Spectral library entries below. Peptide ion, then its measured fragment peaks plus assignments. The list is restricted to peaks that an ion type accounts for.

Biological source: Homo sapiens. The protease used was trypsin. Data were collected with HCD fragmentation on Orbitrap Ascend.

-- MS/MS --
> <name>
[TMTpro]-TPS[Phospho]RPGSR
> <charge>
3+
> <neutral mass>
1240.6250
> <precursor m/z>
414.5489
#,m/e,I(rel) [%],assignment
1,158.0926,2,y1-NH3
2,175.1191,11,y1
3,208.6164,6,y4++
4,305.2144,3,cleaved tag
5,319.1727,4,y3
6,364.7229,5,b4-H3PO4++
7,369.7043,6,y7-H3PO4++
8,381.8903,100,precursor-H3PO4+++
9,398.2152,2,y4-H2O
10,399.1989,4,y4-NH3
11,406.2626,15,b1
12,416.2255,30,y4
13,738.4014,4,y7-H3PO4
Certainty: 98%